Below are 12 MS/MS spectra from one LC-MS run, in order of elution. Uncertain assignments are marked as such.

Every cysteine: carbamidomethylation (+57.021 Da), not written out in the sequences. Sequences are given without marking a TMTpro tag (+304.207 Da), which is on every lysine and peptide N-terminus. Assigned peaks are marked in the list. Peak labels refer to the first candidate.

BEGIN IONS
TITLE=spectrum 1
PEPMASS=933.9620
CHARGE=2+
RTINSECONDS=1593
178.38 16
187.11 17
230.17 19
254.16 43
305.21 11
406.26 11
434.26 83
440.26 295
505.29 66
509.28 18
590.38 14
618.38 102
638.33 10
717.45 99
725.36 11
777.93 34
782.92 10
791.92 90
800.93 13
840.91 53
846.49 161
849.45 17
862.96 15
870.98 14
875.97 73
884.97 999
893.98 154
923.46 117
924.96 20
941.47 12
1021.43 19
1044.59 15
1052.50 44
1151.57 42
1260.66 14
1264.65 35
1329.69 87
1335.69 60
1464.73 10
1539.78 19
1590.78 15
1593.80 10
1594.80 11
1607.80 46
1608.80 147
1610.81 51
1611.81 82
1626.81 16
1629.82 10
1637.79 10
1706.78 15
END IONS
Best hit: unidentified

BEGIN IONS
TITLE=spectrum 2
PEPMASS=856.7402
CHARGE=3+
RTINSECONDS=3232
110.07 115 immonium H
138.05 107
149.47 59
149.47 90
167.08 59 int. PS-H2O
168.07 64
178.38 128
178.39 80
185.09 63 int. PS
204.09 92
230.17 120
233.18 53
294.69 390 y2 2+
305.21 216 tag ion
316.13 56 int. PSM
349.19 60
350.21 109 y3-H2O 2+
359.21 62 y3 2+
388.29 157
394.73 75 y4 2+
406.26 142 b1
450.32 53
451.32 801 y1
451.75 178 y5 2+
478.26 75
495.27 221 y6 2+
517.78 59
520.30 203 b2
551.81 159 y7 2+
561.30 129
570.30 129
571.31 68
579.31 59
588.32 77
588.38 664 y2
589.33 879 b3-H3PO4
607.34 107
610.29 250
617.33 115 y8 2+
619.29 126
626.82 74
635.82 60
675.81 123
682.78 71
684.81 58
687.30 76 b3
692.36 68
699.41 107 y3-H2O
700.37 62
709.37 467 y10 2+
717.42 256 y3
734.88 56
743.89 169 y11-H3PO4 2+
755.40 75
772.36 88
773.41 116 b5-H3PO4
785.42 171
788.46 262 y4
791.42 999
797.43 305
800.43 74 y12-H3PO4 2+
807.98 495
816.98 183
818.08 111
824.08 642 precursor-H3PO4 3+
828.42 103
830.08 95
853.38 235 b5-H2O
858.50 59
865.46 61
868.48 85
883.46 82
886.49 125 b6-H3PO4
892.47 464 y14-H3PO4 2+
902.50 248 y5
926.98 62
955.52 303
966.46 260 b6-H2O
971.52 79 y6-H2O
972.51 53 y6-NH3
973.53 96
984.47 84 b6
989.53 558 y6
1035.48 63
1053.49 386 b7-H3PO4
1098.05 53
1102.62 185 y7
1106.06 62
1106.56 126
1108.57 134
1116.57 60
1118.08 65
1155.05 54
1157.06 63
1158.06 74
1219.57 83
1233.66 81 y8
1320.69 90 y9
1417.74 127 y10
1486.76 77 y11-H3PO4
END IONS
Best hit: TNS[Phospho]PSIS[Phospho]PSMLSNAEHK
Certainty: 0.98
Share of listed intensity explained: 58%

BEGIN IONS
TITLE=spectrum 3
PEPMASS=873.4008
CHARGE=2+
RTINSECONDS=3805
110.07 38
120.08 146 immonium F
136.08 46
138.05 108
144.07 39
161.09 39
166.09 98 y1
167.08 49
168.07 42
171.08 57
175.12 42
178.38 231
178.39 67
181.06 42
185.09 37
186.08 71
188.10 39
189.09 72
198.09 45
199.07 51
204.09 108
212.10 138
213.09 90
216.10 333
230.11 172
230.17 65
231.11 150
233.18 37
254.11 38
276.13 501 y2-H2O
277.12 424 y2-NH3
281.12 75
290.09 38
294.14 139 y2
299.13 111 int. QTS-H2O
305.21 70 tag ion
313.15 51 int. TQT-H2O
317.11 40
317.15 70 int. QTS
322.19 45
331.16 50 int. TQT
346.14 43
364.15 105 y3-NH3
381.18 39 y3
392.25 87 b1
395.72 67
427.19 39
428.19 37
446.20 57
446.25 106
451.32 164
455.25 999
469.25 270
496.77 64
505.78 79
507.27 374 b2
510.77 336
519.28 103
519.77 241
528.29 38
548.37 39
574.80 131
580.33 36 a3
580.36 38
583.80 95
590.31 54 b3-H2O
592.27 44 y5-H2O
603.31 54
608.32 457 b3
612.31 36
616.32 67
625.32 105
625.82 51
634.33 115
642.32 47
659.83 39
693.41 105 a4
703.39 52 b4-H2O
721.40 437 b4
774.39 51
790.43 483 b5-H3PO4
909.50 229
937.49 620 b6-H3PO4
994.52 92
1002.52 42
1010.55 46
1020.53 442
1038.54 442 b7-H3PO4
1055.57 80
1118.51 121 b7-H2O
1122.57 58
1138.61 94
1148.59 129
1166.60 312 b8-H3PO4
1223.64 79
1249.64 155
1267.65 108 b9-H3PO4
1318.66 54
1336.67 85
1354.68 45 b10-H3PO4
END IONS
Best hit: SDTIS[Phospho]FTQTSQF
Certainty: 0.99
Share of listed intensity explained: 43%

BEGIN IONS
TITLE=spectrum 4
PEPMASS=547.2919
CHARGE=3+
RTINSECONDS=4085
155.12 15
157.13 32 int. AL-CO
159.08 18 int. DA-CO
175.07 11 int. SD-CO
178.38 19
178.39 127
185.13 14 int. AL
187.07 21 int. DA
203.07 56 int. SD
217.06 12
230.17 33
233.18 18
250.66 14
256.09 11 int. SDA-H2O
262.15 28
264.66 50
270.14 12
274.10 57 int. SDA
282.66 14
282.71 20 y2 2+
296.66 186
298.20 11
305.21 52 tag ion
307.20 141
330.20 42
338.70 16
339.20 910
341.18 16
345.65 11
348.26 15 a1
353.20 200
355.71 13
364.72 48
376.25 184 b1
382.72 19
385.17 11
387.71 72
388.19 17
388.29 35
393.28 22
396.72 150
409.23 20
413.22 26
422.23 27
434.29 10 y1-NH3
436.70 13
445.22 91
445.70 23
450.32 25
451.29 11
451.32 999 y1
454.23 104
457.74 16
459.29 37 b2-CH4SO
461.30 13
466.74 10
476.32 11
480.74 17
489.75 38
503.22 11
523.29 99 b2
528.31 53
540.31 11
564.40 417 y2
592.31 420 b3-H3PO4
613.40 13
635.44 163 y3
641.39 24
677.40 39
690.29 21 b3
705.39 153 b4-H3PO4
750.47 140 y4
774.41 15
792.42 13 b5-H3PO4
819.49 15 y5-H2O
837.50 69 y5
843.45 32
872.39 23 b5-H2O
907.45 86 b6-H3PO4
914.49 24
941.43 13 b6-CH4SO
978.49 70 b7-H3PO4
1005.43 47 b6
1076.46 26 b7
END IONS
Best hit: AM[Oxidation]S[Phospho]LSDALK
Certainty: 0.99
Share of listed intensity explained: 53%

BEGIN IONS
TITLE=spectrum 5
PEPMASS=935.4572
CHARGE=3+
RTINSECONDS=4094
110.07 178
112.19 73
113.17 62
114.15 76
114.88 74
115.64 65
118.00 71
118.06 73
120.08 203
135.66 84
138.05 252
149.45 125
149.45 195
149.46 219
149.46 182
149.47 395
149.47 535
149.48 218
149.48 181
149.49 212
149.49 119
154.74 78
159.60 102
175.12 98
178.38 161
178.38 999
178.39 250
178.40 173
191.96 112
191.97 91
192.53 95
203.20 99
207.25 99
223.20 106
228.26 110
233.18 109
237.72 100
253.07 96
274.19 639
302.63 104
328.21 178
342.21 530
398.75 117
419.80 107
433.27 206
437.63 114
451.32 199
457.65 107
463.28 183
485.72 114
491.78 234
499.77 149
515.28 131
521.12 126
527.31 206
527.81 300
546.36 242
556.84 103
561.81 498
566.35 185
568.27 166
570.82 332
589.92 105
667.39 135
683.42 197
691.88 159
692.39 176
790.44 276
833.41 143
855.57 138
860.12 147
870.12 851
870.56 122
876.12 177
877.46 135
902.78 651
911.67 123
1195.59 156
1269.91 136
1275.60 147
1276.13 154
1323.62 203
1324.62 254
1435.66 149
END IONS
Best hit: no confident match

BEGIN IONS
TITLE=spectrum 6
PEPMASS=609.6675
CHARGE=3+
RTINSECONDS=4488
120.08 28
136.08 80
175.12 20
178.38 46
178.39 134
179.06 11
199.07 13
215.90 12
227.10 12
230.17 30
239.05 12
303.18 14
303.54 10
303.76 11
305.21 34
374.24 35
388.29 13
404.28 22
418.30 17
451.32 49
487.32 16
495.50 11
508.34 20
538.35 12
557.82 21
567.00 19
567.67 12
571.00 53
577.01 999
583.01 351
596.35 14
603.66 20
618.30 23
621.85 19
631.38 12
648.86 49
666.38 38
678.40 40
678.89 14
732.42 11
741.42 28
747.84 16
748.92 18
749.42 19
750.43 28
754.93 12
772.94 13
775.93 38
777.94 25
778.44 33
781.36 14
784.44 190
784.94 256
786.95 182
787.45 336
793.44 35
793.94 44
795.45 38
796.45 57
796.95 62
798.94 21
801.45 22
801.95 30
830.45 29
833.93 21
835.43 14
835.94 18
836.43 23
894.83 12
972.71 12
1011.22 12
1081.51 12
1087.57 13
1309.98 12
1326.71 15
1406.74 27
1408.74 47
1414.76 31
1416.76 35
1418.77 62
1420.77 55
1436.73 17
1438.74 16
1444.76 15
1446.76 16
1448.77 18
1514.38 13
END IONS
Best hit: none found

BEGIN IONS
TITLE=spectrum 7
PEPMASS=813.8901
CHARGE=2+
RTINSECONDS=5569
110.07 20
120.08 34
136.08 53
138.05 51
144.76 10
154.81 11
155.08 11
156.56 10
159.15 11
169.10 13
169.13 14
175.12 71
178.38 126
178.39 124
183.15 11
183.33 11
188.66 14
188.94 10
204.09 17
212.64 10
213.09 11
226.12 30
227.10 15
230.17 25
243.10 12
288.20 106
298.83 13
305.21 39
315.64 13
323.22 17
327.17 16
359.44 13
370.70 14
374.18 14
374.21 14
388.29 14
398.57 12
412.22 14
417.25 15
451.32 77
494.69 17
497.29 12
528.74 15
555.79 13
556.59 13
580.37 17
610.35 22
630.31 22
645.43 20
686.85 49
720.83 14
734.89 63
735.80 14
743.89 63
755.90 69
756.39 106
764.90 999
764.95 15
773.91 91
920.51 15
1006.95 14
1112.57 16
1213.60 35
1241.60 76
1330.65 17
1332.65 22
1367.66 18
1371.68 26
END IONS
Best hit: no peptide assigned

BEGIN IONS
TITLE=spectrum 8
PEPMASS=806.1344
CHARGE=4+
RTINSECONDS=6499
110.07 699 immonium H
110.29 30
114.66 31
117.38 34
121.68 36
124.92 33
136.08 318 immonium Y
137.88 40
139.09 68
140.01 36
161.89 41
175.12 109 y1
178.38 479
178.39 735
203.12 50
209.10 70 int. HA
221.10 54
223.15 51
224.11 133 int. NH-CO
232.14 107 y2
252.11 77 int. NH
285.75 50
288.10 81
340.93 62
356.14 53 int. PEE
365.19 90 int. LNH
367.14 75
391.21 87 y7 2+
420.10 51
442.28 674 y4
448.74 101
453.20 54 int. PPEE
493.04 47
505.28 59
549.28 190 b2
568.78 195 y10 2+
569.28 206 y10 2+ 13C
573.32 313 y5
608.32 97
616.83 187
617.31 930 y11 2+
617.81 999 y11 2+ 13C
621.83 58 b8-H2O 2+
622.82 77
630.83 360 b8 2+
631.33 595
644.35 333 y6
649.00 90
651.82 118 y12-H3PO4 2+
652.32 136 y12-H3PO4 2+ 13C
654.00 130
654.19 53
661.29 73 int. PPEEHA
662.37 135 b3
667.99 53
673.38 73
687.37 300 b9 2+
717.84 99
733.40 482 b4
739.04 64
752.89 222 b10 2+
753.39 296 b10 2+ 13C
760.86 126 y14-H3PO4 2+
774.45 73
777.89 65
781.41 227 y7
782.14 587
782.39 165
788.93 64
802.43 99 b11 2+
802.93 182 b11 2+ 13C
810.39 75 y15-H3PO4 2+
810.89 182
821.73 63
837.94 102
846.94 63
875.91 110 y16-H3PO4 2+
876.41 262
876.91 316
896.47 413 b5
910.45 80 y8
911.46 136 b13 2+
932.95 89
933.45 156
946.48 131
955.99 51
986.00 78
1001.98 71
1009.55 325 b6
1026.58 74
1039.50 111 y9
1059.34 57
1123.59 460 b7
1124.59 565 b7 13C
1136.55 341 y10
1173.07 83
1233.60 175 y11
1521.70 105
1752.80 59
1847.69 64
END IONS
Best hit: EDLAYLNHIMVSMS[Phospho]PPEEHAMPIGR
Certainty: 0.98
Share of listed intensity explained: 63%

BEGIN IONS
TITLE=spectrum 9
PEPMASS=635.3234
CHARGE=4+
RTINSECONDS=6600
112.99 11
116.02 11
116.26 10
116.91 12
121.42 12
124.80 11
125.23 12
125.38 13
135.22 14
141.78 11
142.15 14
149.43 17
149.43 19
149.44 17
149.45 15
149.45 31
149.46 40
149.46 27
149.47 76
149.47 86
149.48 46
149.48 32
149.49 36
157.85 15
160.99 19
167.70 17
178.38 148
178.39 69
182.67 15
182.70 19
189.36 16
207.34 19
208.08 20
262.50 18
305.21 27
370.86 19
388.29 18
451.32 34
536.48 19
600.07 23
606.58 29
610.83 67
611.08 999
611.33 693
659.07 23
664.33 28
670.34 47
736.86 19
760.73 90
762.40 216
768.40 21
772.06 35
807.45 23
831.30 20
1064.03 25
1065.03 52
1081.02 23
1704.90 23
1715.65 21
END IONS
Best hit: unassigned

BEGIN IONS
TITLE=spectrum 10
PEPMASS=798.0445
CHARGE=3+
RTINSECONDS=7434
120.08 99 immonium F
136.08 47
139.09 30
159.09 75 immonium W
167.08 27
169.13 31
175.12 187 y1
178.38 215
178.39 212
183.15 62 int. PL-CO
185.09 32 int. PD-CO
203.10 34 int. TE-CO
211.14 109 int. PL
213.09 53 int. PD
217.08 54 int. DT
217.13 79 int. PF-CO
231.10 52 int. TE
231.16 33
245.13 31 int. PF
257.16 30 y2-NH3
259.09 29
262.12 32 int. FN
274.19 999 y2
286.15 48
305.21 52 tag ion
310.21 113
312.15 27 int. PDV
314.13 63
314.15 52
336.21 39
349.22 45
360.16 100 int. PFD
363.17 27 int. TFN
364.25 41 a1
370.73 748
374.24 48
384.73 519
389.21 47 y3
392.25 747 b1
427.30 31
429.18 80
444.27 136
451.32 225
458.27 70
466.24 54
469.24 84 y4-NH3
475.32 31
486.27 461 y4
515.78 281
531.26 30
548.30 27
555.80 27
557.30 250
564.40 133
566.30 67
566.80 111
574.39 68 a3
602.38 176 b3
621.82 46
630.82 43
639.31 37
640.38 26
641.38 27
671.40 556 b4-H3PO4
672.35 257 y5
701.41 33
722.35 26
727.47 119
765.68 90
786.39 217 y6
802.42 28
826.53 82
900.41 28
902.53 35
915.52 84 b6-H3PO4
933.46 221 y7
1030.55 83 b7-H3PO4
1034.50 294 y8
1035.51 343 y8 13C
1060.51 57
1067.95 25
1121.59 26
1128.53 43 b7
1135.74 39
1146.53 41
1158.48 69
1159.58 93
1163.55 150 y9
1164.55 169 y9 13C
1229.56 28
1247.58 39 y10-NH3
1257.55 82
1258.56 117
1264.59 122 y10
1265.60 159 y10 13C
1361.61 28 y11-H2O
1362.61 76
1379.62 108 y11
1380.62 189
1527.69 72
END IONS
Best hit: SPLS[Phospho]PFDTETFNWPDVR
Certainty: 0.99
Share of listed intensity explained: 55%

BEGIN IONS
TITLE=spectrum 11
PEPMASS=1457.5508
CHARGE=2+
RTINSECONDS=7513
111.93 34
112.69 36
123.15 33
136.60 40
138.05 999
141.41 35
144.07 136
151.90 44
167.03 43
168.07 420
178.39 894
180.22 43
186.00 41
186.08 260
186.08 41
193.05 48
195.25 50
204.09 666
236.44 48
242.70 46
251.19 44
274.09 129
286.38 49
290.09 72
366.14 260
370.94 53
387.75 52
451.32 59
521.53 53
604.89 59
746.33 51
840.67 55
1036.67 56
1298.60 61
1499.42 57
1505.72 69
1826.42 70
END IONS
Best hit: unassigned

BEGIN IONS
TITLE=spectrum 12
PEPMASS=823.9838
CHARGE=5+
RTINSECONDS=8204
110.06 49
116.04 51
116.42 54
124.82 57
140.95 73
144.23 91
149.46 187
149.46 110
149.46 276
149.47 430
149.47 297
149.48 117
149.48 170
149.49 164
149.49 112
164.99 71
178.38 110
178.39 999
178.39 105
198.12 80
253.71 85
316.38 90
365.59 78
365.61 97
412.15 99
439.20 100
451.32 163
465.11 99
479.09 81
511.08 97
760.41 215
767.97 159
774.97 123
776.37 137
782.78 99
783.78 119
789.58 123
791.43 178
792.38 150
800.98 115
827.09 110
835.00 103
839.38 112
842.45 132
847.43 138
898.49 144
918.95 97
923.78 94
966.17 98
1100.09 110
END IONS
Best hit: not identified

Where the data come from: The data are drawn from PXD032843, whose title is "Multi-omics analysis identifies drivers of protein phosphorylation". Taxon: Mus musculus. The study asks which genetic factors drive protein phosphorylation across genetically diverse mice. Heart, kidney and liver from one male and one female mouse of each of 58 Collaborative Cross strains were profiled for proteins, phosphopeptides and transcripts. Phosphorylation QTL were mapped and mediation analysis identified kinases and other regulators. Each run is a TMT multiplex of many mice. Recorded for this sample: strain: Collaborative Cross strains (mixed in multiplex); material: kidney; treatment: fasted 6 hours; extract: Fe-NTA phosphopeptide enrichment; multiplexed samples: male and female mice of 58 Collaborative Cross strains plus pooled reference. Proteins were proteolysed with trypsin. Dissociation method: HCD.